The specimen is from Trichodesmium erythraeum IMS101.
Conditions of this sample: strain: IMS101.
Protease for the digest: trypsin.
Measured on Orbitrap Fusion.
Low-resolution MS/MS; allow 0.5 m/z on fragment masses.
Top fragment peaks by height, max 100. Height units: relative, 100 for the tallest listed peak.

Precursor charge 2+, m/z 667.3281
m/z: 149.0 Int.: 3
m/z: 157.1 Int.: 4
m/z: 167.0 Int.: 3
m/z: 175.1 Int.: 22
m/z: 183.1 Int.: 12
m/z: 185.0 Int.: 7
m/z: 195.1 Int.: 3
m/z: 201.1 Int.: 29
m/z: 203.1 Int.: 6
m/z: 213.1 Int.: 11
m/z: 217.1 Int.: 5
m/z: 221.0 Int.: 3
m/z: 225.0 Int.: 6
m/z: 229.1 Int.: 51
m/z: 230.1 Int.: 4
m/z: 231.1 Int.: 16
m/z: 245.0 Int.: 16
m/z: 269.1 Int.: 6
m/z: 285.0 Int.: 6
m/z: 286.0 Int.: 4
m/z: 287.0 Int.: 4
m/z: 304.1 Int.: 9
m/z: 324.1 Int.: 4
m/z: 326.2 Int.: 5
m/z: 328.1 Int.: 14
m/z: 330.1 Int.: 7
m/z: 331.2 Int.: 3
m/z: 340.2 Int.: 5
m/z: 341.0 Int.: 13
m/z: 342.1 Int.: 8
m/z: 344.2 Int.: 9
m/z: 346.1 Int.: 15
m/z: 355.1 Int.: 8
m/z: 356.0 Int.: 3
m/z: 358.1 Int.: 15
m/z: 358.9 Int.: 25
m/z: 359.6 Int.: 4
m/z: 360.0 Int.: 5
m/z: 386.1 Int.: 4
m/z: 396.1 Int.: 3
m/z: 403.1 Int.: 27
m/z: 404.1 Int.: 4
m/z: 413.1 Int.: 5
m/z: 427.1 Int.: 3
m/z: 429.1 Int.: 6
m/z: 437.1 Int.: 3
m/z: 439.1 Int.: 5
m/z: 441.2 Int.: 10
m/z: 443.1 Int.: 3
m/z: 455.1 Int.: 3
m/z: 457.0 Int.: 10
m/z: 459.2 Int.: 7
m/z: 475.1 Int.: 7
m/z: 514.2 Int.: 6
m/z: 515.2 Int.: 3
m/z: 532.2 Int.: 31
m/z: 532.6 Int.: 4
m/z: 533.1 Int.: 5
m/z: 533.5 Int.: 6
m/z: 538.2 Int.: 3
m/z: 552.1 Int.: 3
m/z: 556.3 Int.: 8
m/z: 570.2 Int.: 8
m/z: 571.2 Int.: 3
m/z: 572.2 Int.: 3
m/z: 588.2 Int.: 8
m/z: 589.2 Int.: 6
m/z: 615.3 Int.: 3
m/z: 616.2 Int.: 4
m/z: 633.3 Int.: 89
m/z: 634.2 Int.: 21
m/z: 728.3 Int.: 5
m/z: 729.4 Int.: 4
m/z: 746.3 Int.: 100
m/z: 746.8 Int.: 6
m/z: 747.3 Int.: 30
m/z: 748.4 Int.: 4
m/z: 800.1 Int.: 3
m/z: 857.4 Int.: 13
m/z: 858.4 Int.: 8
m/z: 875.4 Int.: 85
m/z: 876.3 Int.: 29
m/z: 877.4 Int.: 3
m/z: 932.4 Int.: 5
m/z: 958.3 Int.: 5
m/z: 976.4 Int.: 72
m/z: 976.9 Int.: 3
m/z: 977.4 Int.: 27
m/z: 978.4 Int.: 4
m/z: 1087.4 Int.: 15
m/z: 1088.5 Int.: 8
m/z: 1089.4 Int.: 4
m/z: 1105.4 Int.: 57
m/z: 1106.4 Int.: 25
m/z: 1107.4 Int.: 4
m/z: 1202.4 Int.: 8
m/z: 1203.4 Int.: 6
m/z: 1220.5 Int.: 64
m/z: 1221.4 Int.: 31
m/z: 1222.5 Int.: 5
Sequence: IDETELTEVER
Certainty: 0.99
Next best: -
Theoretical neutral mass: 1332.6409 Da
Explained intensity: 66%
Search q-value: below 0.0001
Protein: Dihydroxy-acid dehydratase (ilvD, Q11AD1)
Protein positions: 176-186
Precursor neutral mass: 1332.642 Da
Stretches of unproven order: none
Annotated peaks: 175.1 -> y1; 304.1 -> y2; 403.1 -> y3; 532.2 -> y4; 633.3 -> y5; 746.3 -> y6; 875.4 -> y7; 976.4 -> y8; 1105.4 -> y9; 1220.5 -> y10; 229.1 -> b2; 358.1 -> b3; 459.2 -> b4; 588.2 -> b5; 157.1 -> y1-H2O; 287.0 -> y2-NH3; 386.1 -> y3-NH3; 514.2 -> y4-H2O; 615.3 -> y5-H2O; 616.2 -> y5-NH3; 728.3 -> y6-H2O; 857.4 -> y7-H2O; 958.3 -> y8-H2O; 1087.4 -> y9-H2O; 1202.4 -> y10-H2O; 340.2 -> b3-H2O; 441.2 -> b4-H2O; 570.2 -> b5-H2O; 201.1 -> a2; 330.1 -> a3; 404.1 -> y3 iso1; 571.2 -> b5-H2O iso1; 634.2 -> y5 iso1; 876.3 -> y7 iso1; 1106.4 -> y9 iso1; 1221.4 -> y10 iso1